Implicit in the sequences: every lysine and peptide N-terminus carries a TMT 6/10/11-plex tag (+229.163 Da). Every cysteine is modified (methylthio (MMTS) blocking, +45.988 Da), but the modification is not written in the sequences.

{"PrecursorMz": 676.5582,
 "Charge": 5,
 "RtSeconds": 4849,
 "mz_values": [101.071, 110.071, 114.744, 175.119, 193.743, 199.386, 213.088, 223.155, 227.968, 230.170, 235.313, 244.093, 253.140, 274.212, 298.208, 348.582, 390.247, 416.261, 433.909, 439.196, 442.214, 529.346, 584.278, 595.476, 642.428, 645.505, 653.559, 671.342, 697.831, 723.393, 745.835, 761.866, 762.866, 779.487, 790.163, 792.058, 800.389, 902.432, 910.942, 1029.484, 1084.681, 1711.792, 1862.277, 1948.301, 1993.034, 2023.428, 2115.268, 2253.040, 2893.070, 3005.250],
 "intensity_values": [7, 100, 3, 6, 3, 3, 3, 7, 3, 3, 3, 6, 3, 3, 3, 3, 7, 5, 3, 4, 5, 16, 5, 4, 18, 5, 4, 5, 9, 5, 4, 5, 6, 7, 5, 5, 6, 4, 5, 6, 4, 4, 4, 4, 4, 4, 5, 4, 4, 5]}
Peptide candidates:
1) YMFETQHLDQLGQLHSVDEVHLLQLR	good
Formula: C148[13C]4H237N40[15N]O44S | Monoisotopic mass: 3377.7393 Da | Precursor mass error: +4.5 ppm | Matched intensity: 64% | Cleavages seen: 12 of 25 | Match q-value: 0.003 | Protein: Xin actin binding repeat containing 2 (XIRP2, A0A5F9DJ01) | Position in protein: 686-711 | Taxon: Oryctolagus cuniculus | Order not fixed by the main ion series: Y1-F3, T5-Q6, H7-D9, L11-Q13, H15-V20, Q24-L25
Ions assigned: 110.071 -> immonium H; 642.428 -> y5; 529.346 -> y4; 697.831 -> b9++; 779.487 -> y6; 101.071 -> immonium Q; 390.247 -> y6++; 244.093 -> internal-DQ; 1029.484 -> b6; 800.389 -> b4; 175.119 -> y1; 416.261 -> y3; 723.393 -> y12++; 910.942 -> b13++; 761.866 -> b10++; 671.342 -> b3; 902.432 -> b13-NH3++; 439.196 -> internal-HSVD; 230.170 -> intact tag

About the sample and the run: This one is from Oryctolagus cuniculus. The sample: strain: New Zealand White; material: left ventricular myocardium; tmt channels: daunorubicin-treated and saline control, 3 animals each. Enzymatic digestion was performed using trypsin. Recorded with HCD fragmentation (instrument: Q Exactive).